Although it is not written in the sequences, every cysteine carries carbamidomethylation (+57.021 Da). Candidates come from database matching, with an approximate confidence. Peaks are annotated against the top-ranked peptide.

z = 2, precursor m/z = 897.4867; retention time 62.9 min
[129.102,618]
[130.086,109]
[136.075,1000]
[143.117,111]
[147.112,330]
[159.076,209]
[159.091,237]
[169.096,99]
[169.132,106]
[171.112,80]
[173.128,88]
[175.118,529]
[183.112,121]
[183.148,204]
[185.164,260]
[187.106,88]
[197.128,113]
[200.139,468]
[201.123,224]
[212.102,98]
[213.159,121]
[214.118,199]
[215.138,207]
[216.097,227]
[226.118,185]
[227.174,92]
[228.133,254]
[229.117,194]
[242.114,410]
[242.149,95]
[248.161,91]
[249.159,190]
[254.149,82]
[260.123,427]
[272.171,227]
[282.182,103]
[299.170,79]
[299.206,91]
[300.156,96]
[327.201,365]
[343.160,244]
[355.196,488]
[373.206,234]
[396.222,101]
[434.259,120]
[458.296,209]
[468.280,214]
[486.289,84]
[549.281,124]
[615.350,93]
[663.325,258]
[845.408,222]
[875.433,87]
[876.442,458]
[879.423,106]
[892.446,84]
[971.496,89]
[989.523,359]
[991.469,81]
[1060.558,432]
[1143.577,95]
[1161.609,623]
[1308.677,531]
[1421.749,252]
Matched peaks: y1-18 (129.102), y1-17 (130.086), y1 (147.112), b2 (159.076), internal-SV-18 (169.096), internal-VT-28 (173.128), internal-VT-18 (183.112), internal-SV (187.106), internal-TL-18 (197.128), internal-IN-28 (200.139), internal-VT (201.123), internal-NV (214.118), internal-TL (215.138), internal-LL (227.174), internal-IN (228.133), b3-18 (242.114), y2 (248.161), b3 (260.123), internal-AIN (299.170), internal-INV (327.201), b4-18 (355.196), b4 (373.206), y4 (434.259), a5 (458.296), b5-18 (468.280), b5 (486.289), y5 (549.281), b6-18 (615.350), y6 (663.325), y8 (876.442), y9 (989.523), y10 (1060.558), y11 (1161.609), y12 (1308.677), y13 (1421.749)
Leading candidate: TGTLLFTAINVNDSVTK, near certain
Mods: none
Chemical formula: C79H132N20O27
Mass error: +1.0 ppm
Cleavages seen: 13 of 16
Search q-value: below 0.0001
Observed mass: 1792.959 Da
Order not shown by the fragments: T1-G2, N10-V11, S14-V15

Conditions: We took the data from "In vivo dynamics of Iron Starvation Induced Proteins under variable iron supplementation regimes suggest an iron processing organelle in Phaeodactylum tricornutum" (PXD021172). In terms of species, the sample is from Phaeodactylum tricornutum. Recorded for this sample: material: cells. The protease here was trypsin. Note that the instrument was Q Exactive Plus.